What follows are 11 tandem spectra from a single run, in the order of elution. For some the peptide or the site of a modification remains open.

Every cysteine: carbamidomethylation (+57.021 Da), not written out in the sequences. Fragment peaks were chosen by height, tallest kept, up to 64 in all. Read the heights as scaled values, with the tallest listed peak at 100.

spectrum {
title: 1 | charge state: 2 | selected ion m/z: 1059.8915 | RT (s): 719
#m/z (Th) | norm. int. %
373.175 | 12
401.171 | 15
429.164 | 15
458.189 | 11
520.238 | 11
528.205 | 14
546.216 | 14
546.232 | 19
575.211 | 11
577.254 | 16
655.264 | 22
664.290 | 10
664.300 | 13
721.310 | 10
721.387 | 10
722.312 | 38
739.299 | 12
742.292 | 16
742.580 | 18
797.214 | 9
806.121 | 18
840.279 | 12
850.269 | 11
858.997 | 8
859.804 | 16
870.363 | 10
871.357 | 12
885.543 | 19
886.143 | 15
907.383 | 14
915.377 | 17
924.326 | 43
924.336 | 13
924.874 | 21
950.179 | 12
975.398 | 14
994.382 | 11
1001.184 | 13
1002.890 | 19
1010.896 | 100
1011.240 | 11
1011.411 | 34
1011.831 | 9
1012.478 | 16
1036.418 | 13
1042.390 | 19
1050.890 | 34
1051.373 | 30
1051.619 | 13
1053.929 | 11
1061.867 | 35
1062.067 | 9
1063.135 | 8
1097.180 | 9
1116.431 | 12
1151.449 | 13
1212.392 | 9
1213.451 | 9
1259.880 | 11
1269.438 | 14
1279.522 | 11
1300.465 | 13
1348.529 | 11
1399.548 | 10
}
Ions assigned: y4 = 520.238, y5 +G = 577.254, y6 +S = 664.290, y7 +G = 721.310, y9 +GE = 907.383, y10 +E = 1036.418, y11 +D = 1151.449, y12 +Q = 1279.522, y16^2+ = 859.804, y17^2+ +E = 924.336, b4 = 401.171, b5 +G = 458.189, b8 +SQS[Phospho] = 840.279, b11 +QDE = 1212.392, b12 +G = 1269.438, y13-H3PO4 = 1348.529, y18-H3PO4^2+ = 924.874, b7-H2O = 655.264, b8-H3PO4 = 742.292, b9-H3PO4 = 870.363, a4 = 373.175, prec-H3PO4^2+ = 1010.896, prec-H2O^2+ = 1050.890, prec-NH3^2+ = 1051.373
Best hit: GDVEGSQS[Phospho]QDEGEGSGESER
Confidence in the match: 0.80
Other candidates: GDVEGS[Phospho]QSQDEGEGSGESER 0.20
Observed mass: 2117.768 Da

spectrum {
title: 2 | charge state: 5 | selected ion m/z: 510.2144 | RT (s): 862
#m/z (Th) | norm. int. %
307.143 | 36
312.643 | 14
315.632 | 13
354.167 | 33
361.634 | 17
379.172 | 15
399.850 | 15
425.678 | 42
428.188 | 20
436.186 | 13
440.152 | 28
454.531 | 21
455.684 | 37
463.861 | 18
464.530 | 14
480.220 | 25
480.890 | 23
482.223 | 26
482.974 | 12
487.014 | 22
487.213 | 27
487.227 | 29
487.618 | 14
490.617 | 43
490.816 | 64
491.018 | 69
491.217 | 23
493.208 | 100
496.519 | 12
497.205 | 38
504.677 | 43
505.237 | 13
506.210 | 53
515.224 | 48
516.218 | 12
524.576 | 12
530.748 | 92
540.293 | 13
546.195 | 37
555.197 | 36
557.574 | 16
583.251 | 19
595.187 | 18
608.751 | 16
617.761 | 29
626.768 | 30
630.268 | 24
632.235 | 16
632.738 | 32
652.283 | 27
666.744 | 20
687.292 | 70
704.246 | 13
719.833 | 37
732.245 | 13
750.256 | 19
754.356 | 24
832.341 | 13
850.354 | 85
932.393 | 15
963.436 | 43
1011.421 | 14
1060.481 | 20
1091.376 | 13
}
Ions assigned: y2 +CK = 307.143, y3 +E = 436.186, y4 +G = 493.208, y5 +H = 630.268, y5^2+ = 315.632, y6 +G = 687.292, y7 +Y = 850.354, y7^2+ = 425.678, y8 +L = 963.436, y8^2+ = 482.223, y9 +P = 1060.481, y9^2+ = 530.748, y9^3+ = 354.167, y10^3+ +H = 399.850, y13^2+ +PGS = 719.833, y13^3+ = 480.220, b6 = 750.256, b7^2+ +E = 440.152, b8^2+ +E = 504.677, b9^2+ +T = 555.197, b11^2+ +PG = 632.235, b13^3+ +SH = 496.519, y7-H2O = 832.341, b4-H3PO4 = 428.188, b5-H3PO4 = 515.224, b5-H2O = 595.187, b6-H3PO4 = 652.283, b6-H2O = 732.245, b8-H3PO4^2+ = 455.684, b9-H3PO4 = 1011.421, b9-H2O = 1091.376, b9-H3PO4^2+ = 506.210, b9-H2O^2+ = 546.195, b11-H3PO4^2+ = 583.251, b12-H3PO4^2+ = 626.768, b12-H2O^2+ = 666.744, prec-H3PO4^5+ = 490.617, internal PGSH = 379.172, prec-H3PO4^5+ isotope = 490.816, prec-H3PO4^5+ 2nd isotope = 491.018, prec-H3PO4^5+ 3rd isotope = 491.217
Best hit: RDS[Phospho]SSHEETPGSHPLYGHGECK
Confidence in the match: 0.70
Other candidates: RDSS[Phospho]SHEETPGSHPLYGHGECK 0.25
Observed mass: 2546.036 Da

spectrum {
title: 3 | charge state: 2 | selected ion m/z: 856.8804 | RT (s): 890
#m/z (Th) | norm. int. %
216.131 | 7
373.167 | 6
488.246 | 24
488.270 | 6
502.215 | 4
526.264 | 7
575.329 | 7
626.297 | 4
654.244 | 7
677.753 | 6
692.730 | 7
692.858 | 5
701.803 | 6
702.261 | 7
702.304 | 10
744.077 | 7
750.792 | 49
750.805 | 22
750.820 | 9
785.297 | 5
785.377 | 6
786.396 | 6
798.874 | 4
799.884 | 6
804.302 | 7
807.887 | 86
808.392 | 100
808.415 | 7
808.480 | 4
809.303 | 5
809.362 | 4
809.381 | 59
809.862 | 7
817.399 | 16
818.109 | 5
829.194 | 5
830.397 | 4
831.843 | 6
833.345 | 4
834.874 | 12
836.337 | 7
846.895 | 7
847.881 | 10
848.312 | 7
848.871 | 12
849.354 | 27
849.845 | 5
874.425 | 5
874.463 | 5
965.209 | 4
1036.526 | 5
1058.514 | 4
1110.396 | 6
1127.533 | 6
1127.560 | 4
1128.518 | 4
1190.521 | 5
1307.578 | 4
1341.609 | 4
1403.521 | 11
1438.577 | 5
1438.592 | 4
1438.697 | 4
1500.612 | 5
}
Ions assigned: y4 = 488.246, b8 = 874.425, b10 +PS = 1058.514, y13-H3PO4^2+ = 692.858, b11-H3PO4 = 1127.533, prec-H3PO4^2+ = 807.887, prec-H2O^2+ = 847.881, prec-H3PO4^2+ isotope = 808.392
Best hit: TEVSETARPSS[Phospho]PDTR
Confidence in the match: 0.85
Other candidates: none in contention
Precursor mass error: +2.8 ppm
Observed mass: 1711.746 Da

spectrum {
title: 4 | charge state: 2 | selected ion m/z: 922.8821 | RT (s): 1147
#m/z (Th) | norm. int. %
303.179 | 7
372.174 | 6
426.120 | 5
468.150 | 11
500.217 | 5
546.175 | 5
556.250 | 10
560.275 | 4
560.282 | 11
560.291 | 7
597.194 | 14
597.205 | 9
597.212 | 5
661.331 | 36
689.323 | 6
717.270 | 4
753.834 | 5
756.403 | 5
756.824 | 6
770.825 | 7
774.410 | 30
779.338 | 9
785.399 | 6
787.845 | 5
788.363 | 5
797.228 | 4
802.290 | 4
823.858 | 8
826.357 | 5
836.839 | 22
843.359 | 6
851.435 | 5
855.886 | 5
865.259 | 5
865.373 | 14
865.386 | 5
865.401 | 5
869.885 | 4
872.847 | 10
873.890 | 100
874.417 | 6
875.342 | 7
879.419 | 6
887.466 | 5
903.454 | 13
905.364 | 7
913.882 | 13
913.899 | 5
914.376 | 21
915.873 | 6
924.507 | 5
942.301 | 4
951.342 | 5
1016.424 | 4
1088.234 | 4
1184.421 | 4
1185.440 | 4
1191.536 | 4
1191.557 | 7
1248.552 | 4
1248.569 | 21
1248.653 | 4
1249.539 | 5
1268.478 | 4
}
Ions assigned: y2 +QR = 303.179, y4 +QE = 560.282, y5 +T = 661.331, y6 +L = 774.410, y7 +E = 903.454, y9 +CQ = 1191.536, y10 +G = 1248.569, y13^2+ +S[Phospho]QE = 836.839, b4 = 468.150, b5 +E = 597.194, b8 +GCQ = 942.301, b10 +EL = 1184.421, y6-H2O = 756.403, y13-H3PO4^2+ = 787.845, b7-NH3 = 797.228, prec-H3PO4^2+ = 873.890, prec-H2O^2+ = 913.882, prec-NH3^2+ = 914.376
Best hit: TAS[Phospho]QEGCQELTQEQR
Confidence in the match: 0.95
Other candidates: none in contention
Precursor mass error: +4.8 ppm
Observed mass: 1843.750 Da

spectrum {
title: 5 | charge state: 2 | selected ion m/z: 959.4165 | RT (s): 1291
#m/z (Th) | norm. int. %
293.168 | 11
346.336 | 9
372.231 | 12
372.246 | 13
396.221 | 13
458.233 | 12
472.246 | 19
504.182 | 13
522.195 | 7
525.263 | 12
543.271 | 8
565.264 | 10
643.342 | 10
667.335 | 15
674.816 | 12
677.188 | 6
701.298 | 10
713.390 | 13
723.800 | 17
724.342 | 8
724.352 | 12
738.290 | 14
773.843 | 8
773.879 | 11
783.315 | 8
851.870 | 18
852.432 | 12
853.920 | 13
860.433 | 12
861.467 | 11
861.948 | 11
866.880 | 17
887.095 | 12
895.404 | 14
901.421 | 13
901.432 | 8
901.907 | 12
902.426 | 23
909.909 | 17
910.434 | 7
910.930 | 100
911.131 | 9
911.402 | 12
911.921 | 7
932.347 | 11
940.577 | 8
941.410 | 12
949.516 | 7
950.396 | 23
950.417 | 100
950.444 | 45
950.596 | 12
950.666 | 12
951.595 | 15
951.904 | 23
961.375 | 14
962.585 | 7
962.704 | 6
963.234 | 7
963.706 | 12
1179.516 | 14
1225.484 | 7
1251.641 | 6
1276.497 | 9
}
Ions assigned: y3 +PQK = 372.231, y10 = 1276.497, y12^2+ +AV = 723.800, b5 = 472.246, b6 +A = 543.271, y4-NH3 = 522.195, y6-NH3 = 738.290, y12-H3PO4^2+ = 674.816, y13-H3PO4^2+ = 724.342, y14-H3PO4^2+ = 773.879, b6-H2O = 525.263, prec-H3PO4^2+ = 910.434, prec-H2O^2+ = 950.417
Best hit: ESGVVAVS[Phospho]PEKSES[Phospho]PQK
Confidence in the match: 0.50
Other candidates: ESGVVAVSPEKS[Phospho]ES[Phospho]PQK 0.20; ESGVVAVS[Phospho]PEKS[Phospho]ESPQK 0.15
Observed mass: 1916.818 Da

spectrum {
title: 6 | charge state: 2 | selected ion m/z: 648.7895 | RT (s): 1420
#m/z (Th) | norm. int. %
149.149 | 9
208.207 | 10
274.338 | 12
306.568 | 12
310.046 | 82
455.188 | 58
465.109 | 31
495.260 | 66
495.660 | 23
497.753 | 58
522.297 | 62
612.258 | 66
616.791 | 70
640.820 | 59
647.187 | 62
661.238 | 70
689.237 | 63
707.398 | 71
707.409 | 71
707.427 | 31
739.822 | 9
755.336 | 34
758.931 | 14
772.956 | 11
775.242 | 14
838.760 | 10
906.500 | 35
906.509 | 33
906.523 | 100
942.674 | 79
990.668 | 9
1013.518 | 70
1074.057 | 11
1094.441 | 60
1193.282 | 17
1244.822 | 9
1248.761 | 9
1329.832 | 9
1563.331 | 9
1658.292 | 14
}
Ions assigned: y4 = 495.260, y6 +VI = 707.409, y8 +QA = 906.509, b5 = 689.237, a5 = 661.238, prec-CH4SO^2+ = 616.791
Best hit: Y[Phospho]M[Oxidation]QAVIQYGK
Confidence in the match: 0.90
Other candidates: none in contention
Precursor mass error: +1.8 ppm
Observed mass: 1295.564 Da

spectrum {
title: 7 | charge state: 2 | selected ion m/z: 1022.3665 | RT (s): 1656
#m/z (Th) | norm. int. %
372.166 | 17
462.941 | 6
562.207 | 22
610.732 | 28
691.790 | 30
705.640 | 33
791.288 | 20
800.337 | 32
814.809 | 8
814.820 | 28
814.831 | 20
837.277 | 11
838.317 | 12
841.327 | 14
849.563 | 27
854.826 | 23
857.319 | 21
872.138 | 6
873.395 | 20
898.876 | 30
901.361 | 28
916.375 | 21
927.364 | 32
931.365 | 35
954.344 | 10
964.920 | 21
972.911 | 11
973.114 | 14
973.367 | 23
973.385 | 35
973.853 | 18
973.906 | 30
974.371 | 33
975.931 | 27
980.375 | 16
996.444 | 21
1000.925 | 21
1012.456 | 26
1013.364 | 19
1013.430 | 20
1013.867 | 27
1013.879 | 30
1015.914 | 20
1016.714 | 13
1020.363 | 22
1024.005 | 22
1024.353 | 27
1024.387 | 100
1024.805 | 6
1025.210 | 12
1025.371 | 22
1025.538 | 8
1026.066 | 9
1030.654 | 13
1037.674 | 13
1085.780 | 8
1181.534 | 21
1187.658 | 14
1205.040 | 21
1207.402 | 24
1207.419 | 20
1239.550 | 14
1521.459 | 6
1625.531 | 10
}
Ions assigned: y4 = 562.207, y6 +EF = 838.317, y8 +AD = 1024.387, y13^2+ = 814.820, b8 = 1020.363, prec-H3PO4^2+ = 973.367, prec-H2O^2+ = 1013.364, prec-NH3^2+ = 1013.867
Best hit: Y[Phospho]GDFRADDADEFGY[Phospho]SR
Confidence in the match: 0.85
Other candidates: none in contention
Precursor mass error: +4.9 ppm
Observed mass: 2042.718 Da

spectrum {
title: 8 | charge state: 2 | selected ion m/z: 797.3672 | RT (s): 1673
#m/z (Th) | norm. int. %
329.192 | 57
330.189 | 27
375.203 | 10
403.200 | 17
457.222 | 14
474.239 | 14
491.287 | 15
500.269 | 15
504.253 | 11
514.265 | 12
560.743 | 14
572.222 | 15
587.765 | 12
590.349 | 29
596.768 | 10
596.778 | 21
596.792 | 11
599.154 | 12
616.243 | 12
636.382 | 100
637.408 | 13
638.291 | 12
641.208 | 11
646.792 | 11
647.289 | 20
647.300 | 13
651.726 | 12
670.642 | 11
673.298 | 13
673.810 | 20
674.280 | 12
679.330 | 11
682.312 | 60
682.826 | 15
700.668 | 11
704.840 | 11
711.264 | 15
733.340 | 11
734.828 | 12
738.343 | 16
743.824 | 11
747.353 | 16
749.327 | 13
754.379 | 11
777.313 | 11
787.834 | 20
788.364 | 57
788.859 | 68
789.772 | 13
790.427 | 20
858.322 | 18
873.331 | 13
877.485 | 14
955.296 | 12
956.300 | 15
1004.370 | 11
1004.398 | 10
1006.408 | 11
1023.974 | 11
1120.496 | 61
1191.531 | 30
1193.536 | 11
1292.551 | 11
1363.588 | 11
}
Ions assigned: y5 = 491.287, y6 +V = 590.349, y8 +EA = 790.427, y10 +SY[Phospho] = 1120.496, y10^2+ = 560.743, y11 +A = 1191.531, y12 +T = 1292.551, y12^2+ = 646.792, y13 +A = 1363.588, y13^2+ = 682.312, b4 = 403.200, b5 +A = 474.239, b9 = 1004.370, y11-NH3^2+ = 587.765, y12-NH3^2+ = 638.291, y13-H2O^2+ = 673.298, y13-NH3^2+ = 673.810, a4 = 375.203, prec-H2O^2+ = 788.364, prec-NH3^2+ = 788.859, y12^2+ isotope = 647.300
Best hit: MVATASY[Phospho]EAVVSGTK
Confidence in the match: 0.98
Other candidates: none in contention
Precursor mass error: +2.6 ppm
Observed mass: 1592.720 Da

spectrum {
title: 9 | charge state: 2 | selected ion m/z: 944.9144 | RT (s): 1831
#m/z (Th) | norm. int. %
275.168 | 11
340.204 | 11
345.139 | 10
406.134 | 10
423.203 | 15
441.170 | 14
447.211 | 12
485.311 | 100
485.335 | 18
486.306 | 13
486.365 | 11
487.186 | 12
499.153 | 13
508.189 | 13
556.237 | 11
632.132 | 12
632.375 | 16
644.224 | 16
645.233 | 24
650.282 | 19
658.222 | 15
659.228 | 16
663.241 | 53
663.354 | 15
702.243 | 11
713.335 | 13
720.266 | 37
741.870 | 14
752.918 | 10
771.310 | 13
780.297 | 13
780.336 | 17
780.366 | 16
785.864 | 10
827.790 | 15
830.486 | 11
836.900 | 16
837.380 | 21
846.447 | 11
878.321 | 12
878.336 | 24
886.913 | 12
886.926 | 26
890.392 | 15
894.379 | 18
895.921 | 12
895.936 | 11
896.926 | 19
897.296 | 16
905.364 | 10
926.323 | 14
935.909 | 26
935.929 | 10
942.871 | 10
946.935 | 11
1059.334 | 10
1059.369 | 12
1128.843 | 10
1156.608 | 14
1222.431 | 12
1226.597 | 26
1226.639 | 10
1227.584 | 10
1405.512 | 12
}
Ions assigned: y2 +QK = 275.168, y4 +PI = 485.311, y5 +F = 632.375, y7 +PT = 830.486, y11 = 1226.597, y14^2+ +SQE = 785.864, b4 = 406.134, b6 +QE = 663.241, b7 +G = 720.266, b9 +GT = 878.336, b10 +T[Phospho] = 1059.334, b6-H2O = 645.233, b7-H2O = 702.243, prec-H3PO4^2+ = 895.921, prec-H2O^2+ = 935.909, internal SQE = 345.139
Best hit: GCTSQEGGTT[Phospho]PTFPIQK
Confidence in the match: 0.90
Other candidates: GCTSQEGGT[Phospho]TPTFPIQK 0.05
Precursor mass error: +3.6 ppm
Observed mass: 1887.814 Da

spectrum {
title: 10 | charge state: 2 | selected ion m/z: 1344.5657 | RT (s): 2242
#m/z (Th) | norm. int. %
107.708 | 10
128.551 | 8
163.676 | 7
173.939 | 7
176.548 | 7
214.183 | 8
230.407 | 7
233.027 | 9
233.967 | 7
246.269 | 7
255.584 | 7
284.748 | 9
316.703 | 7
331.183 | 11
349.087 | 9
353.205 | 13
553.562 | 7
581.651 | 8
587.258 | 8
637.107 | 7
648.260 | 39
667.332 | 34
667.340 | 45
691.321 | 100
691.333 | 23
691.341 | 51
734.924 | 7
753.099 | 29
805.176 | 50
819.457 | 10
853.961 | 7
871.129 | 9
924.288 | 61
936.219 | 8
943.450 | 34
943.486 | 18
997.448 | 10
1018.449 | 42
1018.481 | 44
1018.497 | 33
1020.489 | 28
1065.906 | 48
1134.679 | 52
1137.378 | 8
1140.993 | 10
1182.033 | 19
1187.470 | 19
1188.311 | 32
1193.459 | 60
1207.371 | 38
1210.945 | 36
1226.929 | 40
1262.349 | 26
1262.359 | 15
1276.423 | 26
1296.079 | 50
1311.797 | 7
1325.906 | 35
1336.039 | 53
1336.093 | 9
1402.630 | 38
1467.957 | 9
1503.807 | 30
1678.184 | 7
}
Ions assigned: y7 = 691.321, y10 +PET = 1018.481, b6 = 667.340, b8 +FE = 943.450, b13 = 1402.630, prec-NH3^2+ = 1336.039
Best hit: [Gln->pyro-Glu]-QSQIQVFEDGADTTS[Phospho]PETPDSSASK
Confidence in the match: 0.50
Other candidates: [Gln->pyro-Glu]-QSQIQVFEDGADT[Phospho]TSPETPDSSASK 0.05
Observed mass: 2687.117 Da

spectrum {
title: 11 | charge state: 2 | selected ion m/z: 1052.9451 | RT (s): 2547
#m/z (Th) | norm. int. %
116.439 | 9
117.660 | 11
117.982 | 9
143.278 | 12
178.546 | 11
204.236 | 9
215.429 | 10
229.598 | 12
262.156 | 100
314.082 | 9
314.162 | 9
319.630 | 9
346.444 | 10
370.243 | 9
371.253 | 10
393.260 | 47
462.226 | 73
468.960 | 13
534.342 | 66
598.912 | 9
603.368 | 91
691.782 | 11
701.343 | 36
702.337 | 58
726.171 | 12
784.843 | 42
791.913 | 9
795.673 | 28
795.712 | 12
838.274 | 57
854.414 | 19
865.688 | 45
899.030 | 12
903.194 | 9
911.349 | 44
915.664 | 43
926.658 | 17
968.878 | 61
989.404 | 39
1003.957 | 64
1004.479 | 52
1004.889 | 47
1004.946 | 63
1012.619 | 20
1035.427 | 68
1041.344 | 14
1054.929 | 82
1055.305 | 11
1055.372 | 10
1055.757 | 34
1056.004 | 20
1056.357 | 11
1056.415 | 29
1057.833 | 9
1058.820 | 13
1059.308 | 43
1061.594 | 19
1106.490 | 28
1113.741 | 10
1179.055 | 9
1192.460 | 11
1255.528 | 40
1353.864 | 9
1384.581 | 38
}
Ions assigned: y2 +SR = 262.156, y4 +EA = 462.226, y9 = 1192.460, y14^2+ = 911.349, b5 = 534.342, b6 +S[Phospho] = 701.343, b10 = 1255.528, b6-H3PO4 = 603.368, prec-H3PO4^2+ = 1003.957
Best hit: GILHLS[Phospho]PDVY[Phospho]QEMEASR
Confidence in the match: 0.90
Other candidates: none in contention
Precursor mass error: +0.9 ppm
Observed mass: 2103.876 Da

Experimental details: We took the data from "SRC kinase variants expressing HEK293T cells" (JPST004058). Material from Homo sapiens was analysed. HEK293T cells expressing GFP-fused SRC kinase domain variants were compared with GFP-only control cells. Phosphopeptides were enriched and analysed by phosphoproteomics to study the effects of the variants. Sample conditions: strain: HEK293T; material: cell lysate; extract: TiO2 phosphopeptide enrichment. enzyme=trypsin.